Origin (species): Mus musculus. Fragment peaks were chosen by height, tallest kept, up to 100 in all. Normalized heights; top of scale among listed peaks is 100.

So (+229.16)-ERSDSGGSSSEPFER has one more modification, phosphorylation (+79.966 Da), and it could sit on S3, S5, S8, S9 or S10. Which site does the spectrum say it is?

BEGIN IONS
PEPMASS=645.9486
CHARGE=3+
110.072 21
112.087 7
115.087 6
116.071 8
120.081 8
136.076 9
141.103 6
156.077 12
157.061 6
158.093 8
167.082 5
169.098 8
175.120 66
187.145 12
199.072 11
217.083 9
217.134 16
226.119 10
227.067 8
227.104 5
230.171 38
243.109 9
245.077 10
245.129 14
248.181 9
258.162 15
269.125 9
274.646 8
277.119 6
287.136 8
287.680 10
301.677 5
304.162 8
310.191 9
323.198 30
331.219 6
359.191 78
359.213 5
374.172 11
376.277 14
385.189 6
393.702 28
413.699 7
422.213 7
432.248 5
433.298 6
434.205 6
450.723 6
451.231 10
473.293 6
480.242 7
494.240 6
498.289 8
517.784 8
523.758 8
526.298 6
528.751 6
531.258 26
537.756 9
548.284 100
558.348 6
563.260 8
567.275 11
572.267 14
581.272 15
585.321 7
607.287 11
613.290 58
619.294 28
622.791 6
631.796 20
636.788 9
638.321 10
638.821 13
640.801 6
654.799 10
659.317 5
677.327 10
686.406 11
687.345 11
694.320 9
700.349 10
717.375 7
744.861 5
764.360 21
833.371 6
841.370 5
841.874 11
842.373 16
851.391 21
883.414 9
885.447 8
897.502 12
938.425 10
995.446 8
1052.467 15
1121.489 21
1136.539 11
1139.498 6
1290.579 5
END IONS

Checked against b3++ at 301.677, b4++ at 359.191 and b4 at 717.375: S5 fits, no fit for S3. S5, not S8, is consistent with y8 at 938.425, y9 at 995.446 and y10 at 1052.467. Modification at S5 explains y7 at 851.391, y8 at 938.425 and y10 at 1052.467; modification at S9 does not. (+229.16)-ERSDS(+79.97)GGSSSEPFER, with S5 as the site.

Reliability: confident
Peak annotations: 112.087 -> immonium R-NH3 | 120.081 -> immonium F | 158.093 -> y1-NH3 | 175.120 -> y1 | 199.072 -> internal-SE-H2O | 217.083 -> internal-SE | 217.134 -> internal-PF-CO | 226.119 -> y3++ | 227.104 -> internal-EP | 230.171 -> intact tag | 245.129 -> internal-PF | 258.162 -> b2++ | 274.646 -> y4++ | 277.119 -> internal-FE | 287.136 -> y2-NH3 | 301.677 -> b3++ | 304.162 -> y2 | 331.219 -> a1 | 359.191 -> b4++ | 359.213 -> b1 | 374.172 -> y6-NH3++ | 393.702 -> b5-H3PO4++ | 422.213 -> b6-H3PO4++ | 434.205 -> y3-NH3 | 450.723 -> b7-H3PO4++ | 451.231 -> y3 | 494.240 -> b8-H3PO4++ | 498.289 -> b2-NH3 | 531.258 -> y4-NH3 | 537.756 -> b9-H3PO4++ | 548.284 -> y4 | 581.272 -> b10-H3PO4++ | 585.321 -> b3-NH3 | 613.290 -> precursor-H3PO4+++ | 659.317 -> y5-H2O | 677.327 -> y5 | 694.320 -> b12-H3PO4++ | 700.349 -> b4-NH3 | 717.375 -> b4 | 764.360 -> y6 | 851.391 -> y7 | 938.425 -> y8 | 995.446 -> y9 | 1052.467 -> y10 | 1121.489 -> y11-H3PO4 | 1290.579 -> b11-H3PO4